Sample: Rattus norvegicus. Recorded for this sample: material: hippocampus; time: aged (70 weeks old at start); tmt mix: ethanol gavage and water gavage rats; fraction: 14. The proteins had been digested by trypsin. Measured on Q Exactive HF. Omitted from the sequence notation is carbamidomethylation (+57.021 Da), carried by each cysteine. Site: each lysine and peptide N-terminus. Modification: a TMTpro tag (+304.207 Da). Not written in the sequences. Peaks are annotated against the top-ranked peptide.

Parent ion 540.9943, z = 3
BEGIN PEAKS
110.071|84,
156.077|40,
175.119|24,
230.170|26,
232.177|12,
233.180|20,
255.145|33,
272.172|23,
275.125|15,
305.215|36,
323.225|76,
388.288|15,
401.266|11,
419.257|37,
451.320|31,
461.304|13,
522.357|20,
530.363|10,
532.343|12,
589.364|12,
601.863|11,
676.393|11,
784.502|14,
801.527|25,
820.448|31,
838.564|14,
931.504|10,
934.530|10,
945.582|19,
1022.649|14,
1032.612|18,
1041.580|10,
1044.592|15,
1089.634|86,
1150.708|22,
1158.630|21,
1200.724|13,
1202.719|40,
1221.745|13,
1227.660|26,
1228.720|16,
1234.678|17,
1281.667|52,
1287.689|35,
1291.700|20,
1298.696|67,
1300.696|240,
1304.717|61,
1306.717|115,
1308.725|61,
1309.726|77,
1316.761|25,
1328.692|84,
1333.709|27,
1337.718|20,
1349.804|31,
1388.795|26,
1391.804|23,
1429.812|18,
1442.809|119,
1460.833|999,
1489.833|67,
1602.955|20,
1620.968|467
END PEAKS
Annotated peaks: 175.12 y1 +R, 272.17 y2 +P, 801.53 y4 +PK, 401.27 y4^2+, 945.58 y6 +GS, 1032.61 y7 +S, 1089.63 y8 +G, 1202.72 y9 +L, 601.86 y9^2+, 419.26 b1 +N, 532.34 b2 +L, 589.36 b3 +G, 676.39 b4 +S, 820.45 b6 +GS, 1349.80 b8 +PK, 255.15 y2-NH3, 784.50 y4-NH3, 1620.97 precursor, 305.22 whole tag
ID: NLGSGSPKPR 0.90
Modified residues: only the fixed ones
Elemental formula: C58[13C]14H123N17[15N]4O20
Precursor error: +0.4 ppm
Matched intensity: 26%